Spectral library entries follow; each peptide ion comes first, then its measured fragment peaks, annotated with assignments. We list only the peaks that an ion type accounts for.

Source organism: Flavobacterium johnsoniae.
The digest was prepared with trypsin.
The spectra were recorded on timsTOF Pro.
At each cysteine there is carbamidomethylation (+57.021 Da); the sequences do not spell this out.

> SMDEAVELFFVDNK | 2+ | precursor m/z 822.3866
376.181 22 (y3),
475.248 74 (y4),
497.749 18 (y8-NH3++),
516.178 16 (b5-H2O),
534.186 46 (b5),
622.321 70 (y5),
633.252 39 (b6),
752.363 19 (y6-NH3),
769.382 50 (y6),
875.373 45 (b8),
882.468 100 (y7),
994.476 15 (y8-NH3),
1004.438 20 (b9-H2O),
1011.515 71 (y8),
1022.448 26 (b9),
1110.585 84 (y9),
1181.638 41 (y10)
Confidence: 0.99

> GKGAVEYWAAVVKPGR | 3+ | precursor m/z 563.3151
228.171 11 (int(VK)),
329.188 20 (y3),
363.736 17 (y7++),
392.182 9 (int(VEY)),
395.239 10 (b5-H2O),
457.286 31 (y4),
479.194 10 (int(EYW)),
517.261 10 (b10++),
542.298 19 (b6),
556.355 90 (y5),
573.815 10 (y10++),
655.427 88 (y6),
677.363 10 (a7),
705.353 44 (b7),
726.460 17 (y7),
797.497 88 (y8),
1502.810 88 (y14),
1687.926 100 (precursor)
Confidence: 0.99